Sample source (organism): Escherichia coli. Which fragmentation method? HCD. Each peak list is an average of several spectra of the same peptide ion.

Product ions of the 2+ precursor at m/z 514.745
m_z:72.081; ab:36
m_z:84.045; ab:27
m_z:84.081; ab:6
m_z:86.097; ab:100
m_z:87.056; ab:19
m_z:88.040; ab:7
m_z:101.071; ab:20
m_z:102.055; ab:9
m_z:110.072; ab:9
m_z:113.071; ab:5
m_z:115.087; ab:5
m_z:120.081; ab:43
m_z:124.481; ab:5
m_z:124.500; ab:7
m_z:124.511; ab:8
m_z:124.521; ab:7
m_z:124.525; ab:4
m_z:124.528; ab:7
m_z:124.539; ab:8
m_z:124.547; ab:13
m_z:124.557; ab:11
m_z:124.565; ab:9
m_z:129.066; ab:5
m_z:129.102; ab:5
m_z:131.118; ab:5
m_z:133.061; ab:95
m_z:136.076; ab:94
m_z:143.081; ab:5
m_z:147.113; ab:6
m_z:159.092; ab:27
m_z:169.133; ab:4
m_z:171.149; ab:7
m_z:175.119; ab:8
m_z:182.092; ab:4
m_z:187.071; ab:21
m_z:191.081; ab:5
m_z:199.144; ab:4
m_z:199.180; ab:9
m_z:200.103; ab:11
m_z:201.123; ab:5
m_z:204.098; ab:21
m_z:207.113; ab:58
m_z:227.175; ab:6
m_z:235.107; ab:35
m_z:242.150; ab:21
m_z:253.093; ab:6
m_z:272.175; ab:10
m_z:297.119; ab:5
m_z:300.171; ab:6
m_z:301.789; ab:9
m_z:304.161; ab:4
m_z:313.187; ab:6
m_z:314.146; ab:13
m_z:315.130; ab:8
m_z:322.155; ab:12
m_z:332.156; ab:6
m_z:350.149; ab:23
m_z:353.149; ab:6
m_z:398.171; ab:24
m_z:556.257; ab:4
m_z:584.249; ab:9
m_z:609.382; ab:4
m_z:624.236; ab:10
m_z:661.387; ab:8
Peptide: AYYWIQAN
Confidence: 99%
Could also be: n/a
Mods: none | Chemical formula: C50H65N11O13 | Monoisotopic mass: 1027.4763 Da | Cleavages seen: 6 of 7 | Stretches of unproven order: A1-Y2
Annotated peaks: {"86.097": "immonium L/I", "133.061": "y1", "136.076": "immonium Y", "207.113": "a2", "235.107": "b2", "84.045": "immonium Q-NH3", "159.092": "immonium W", "398.171": "b3", "350.149": "int. YW", "204.098": "y2", "187.071": "y2-NH3", "242.150": "int. IQ", "101.071": "immonium Q", "87.056": "immonium N", "314.146": "y3-H2O", "322.155": "int. YW-CO", "200.103": "int. QA", "272.175": "int. WI-CO", "584.249": "b4", "315.130": "y3-NH3", "313.187": "int. IQA", "332.156": "y3", "300.171": "int. WI", "556.257": "a4"}